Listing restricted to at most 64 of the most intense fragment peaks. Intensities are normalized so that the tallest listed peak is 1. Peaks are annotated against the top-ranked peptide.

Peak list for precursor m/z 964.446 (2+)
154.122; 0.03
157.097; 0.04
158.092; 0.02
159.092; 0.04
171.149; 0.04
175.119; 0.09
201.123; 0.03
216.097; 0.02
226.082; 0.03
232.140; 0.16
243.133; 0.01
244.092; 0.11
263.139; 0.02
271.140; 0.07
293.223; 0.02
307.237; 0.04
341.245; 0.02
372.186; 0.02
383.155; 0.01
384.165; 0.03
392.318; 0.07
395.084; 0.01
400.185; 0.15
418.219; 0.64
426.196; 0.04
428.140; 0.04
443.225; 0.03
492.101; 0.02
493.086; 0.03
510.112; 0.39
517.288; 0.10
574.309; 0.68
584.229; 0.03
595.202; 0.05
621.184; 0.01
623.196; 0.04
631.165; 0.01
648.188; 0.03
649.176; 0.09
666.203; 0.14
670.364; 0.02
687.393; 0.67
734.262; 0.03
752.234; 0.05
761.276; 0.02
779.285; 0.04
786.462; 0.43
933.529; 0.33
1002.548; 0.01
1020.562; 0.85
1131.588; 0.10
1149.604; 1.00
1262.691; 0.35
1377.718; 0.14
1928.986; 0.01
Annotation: 175.119: y1, 232.140: y2, 418.219: y3, 517.288: y4, 574.309: y5, 687.393: y6, 786.462: y7, 933.529: y8, 1020.562: y9, 1149.604: y10, 1262.691: y11, 1377.718: y12, 157.097: b2, 271.140: b3, 400.185: b4, 666.203: b6, 779.285: b7, 158.092: y1-NH3, 670.364: y6-NH3, 1002.548: y9-H2O, 1131.588: y10-H2O, 383.155: b4-NH3, 648.188: b6-H2O, 649.176: b6-NH3, 761.276: b7-H2O, 372.186: a4, 216.097: internal-NE-CO, 226.082: internal-NE-H2O, 243.133: internal-IE, 244.092: internal-NE, 395.084: internal-NEC(triox), 510.112: internal-NEC(triox)D, 159.092: immonium W
First choice: GVNEC(triox)DIESFVLGVWGR
Confidence in the match: 90%
Elemental formula: C83H126N22O29S | Calculated mass: 1926.8782 Da | Matched intensity: 91% | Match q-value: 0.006 | Protein match: Tubulointerstitial nephritis antigen-like (TINAGL1, Q9GZM7) | Position in protein: 442-458 | Taxon: Homo sapiens | Neutral mass: 1926.877 Da | Order not fixed by the main ion series: G1-V2

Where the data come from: The sample originates from Homo sapiens. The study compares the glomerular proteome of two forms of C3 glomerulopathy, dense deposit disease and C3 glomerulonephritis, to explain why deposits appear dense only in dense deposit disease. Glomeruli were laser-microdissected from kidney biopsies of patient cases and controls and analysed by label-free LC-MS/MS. FFPE kidney sections; glomeruli laser-microdissected, heat-extracted in Tris/zwittergent, reduced (TCEP), alkylated, trypsin/LysC digested; nanoLC C18 80-min gradient, DDA on Orbitrap Exploris 480 or Q Exactive HF. Experimental condition: material: laser-microdissected glomeruli (FFPE kidney biopsy); clinical group: dense deposit disease. For digestion, trypsin was used.